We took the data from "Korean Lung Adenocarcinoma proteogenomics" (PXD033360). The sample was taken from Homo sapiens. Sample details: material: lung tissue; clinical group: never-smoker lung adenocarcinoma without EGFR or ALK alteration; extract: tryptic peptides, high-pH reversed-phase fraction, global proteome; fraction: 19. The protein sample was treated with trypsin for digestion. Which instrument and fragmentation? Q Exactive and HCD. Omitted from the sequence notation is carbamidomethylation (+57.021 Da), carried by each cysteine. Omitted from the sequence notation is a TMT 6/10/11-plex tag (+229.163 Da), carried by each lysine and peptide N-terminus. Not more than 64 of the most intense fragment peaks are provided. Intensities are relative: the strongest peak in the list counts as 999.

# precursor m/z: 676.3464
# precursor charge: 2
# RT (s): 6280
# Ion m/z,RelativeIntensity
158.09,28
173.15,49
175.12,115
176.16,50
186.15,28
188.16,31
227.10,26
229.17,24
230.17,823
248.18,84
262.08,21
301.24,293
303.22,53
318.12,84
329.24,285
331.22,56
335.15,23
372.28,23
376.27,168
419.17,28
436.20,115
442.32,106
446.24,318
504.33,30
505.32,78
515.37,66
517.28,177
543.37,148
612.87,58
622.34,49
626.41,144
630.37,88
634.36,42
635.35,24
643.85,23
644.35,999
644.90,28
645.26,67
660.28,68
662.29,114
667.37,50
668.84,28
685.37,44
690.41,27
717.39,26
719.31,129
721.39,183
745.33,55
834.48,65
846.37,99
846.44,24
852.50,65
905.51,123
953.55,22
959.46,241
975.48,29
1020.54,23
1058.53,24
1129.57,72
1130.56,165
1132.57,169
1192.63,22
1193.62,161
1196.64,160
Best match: VLTM[+15.9949]PETCR
Confidence: near certain
Lower-ranked matches: none close
Modified residues: oxidation on M4
Theoretical neutral mass: 1350.6838 Da
Mass error: -4.1 ppm
Bond coverage: 7 of 8
From protein: 26S proteasome non-ATPase regulatory subunit 1 (PSMD1, Q99460)
Precursor neutral mass: 1350.678 Da
Order not shown by the fragments: P5-E6
Marked peaks:
| m/z | ion |
|---|---|
| 158.09 | y1-NH3 |
| 175.12 | y1 |
| 230.17 | whole tag |
| 301.24 | a1 |
| 318.12 | y2-NH3 |
| 329.24 | b1 |
| 335.15 | y2 |
| 419.17 | y3-NH3 |
| 436.20 | y3 |
| 442.32 | b2 |
| 515.37 | a3 |
| 543.37 | b3 |
| 626.41 | b4-CH4SO |
| 644.35 | prec-CH4SO²⁺ |
| 645.26 | y5-NH3 |
| 662.29 | y5 |
| 690.41 | b4 |
| 745.33 | y6-CH4SO |
| 846.37 | y7-CH4SO |
| 852.50 | b6-CH4SO |
| 953.55 | b7-CH4SO |
| 959.46 | y8-CH4SO |
Likely co-fragmented peptide: TDAISEEK/2 at m/z 675.88, with y1 376.27, b2 446.24, y2 505.32, b3 517.28, b4 630.37, y3 634.36, b5 717.39, y4 721.39, y5 834.48, b6 846.44, y6 905.51, b7 975.48, y7 1020.54